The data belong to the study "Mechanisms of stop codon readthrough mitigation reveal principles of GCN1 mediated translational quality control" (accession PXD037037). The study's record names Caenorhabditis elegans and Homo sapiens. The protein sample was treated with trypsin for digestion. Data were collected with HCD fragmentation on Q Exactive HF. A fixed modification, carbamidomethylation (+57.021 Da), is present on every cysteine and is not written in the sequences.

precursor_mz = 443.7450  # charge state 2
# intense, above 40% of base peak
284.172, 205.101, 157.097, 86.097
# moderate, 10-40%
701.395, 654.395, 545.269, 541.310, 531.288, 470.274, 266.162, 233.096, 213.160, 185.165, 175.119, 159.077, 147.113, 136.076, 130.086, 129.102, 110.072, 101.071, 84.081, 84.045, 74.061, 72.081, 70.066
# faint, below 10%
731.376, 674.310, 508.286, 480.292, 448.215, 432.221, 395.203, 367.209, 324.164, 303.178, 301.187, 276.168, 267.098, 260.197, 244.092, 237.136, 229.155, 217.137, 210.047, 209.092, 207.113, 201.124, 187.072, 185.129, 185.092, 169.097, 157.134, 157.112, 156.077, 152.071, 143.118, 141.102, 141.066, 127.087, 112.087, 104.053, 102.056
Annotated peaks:
| m/z | ion |
|---|---|
| 147.113 | y1 |
| 284.172 | y2 |
| 470.274 | y4 |
| 541.310 | y5 |
| 654.395 | y6 |
| 233.096 | b2 |
| 129.102 | y1-H2O |
| 130.086 | y1-NH3 |
| 266.162 | y2-H2O |
| 74.061 | a1 |
| 205.101 | a2 |
| 141.066 | internal AS-H2O |
| 157.134 | internal IA-CO |
| 159.077 | internal AS |
| 185.129 | internal IA |
| 237.136 | internal VH |
| 324.164 | internal SVH |
| 395.203 | internal ASVH |
| 72.081 | Imm-V |
| 84.081 | Imm-K-NH3 |
| 86.097 | Imm-L/I |
| 104.053 | Imm-M |
| 110.072 | Imm-H |
First choice: TMIASVHK (prob. 0.99)
Modifications: none
Molecular formula: C38H67N11O11S
Monoisotopic mass: 885.4742 Da
Bond coverage: 5 of 7
Organism: Caenorhabditis elegans
Precursor neutral mass: 885.475 Da